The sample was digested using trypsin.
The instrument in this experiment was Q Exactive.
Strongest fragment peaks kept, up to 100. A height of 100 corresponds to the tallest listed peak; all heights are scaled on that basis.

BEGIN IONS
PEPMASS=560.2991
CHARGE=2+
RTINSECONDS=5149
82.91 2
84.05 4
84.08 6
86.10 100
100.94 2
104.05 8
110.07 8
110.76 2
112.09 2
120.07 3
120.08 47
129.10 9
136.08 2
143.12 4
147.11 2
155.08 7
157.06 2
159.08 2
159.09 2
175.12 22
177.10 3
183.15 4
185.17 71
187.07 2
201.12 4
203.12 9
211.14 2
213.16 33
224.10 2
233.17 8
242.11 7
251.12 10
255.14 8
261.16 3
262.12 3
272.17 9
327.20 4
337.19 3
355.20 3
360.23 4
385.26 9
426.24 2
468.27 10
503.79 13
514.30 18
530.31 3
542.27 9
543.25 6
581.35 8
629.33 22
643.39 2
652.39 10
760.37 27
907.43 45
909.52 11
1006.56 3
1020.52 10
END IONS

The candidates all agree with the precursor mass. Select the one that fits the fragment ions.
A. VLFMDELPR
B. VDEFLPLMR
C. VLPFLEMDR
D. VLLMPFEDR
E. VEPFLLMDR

VLFMDELPR, option A.

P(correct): 99%
What each peak is:
84.05,imm E-H2O
86.10,imm L/I
104.05,imm M
112.09,imm R-NH3
120.08,imm F
175.12,y1
183.15,int(LP-CO)
185.17,a2
211.14,int(LP)
213.16,b2
233.17,int(LF-CO)
255.14,y2-NH3
261.16,int(LF)
272.17,y2
360.23,b3
385.26,y3
514.30,y4
629.33,y5
760.37,y6
907.43,y7
1020.52,y8